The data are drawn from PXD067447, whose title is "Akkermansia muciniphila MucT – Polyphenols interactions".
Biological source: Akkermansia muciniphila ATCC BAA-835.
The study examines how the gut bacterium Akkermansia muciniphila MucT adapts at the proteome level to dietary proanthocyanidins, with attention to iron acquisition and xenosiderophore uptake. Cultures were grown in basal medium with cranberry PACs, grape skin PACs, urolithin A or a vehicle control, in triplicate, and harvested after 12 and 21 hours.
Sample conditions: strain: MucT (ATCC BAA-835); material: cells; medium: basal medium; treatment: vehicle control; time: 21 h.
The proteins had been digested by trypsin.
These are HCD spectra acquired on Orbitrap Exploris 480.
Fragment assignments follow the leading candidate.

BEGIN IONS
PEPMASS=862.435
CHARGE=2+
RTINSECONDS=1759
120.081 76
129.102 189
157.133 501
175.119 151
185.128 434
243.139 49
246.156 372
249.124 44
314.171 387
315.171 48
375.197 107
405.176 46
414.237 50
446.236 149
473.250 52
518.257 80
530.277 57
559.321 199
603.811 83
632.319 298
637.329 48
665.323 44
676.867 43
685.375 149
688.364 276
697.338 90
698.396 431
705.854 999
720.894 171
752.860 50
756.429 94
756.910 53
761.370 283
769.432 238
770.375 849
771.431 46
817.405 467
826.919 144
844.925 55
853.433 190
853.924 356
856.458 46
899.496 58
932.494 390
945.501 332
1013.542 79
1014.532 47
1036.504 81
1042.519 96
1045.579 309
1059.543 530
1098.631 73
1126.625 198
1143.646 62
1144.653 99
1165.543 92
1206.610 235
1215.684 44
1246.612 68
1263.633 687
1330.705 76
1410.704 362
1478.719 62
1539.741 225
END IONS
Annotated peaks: y1 = 175.12; y2 = 246.16; y3 = 375.20; y4 = 446.24; y5 = 559.32; y6 = 688.36; y7 = 817.41; y8 = 945.50; y8++ = 473.25; y9 = 1059.54; y9++ = 530.28; y10 = 1206.61; y10++ = 603.81; y11 = 1263.63; y11++ = 632.32; y12 = 1410.70; y12++ = 705.85; y13 = 1539.74; y13++ = 770.38; y14++ = 826.92; b2 = 185.13; b3 = 314.17; b5 = 518.26; b6 = 665.32; b9 = 1036.50; b10 = 1165.54; b13 = 1478.72; y9-NH3 = 1042.52; y11-NH3 = 1246.61; y12-NH3++ = 697.34; b7-H2O = 761.37; a2 = 157.13; precursor-H2O++ = 853.43; precursor-NH3++ = 853.92; F immonium = 120.08
Peptide matches:
- AIEFGFNKEELAEAR, probability 0.99
Mods: none
Molecular formula: C77H118N20O25
Calculated mass: 1722.8577 Da
Matched intensity: 74%
Bond coverage: 14 of 14
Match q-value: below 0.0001
Protein: Peptidase M16 domain protein (Amuc_0576, B2UPD6)
Taxon: Akkermansia muciniphila
Apparently also in the isolation window: ASLTIREQNLKDAVLYAPGNGVVR (3+), giving y7 = 698.40; y8 = 769.43; b7 = 771.43; b8 = 899.50; y9 = 932.49; b9 = 1013.54; y10 = 1045.58; b10 = 1126.63; y11 = 1144.65; y12 = 1215.68; y13 = 1330.71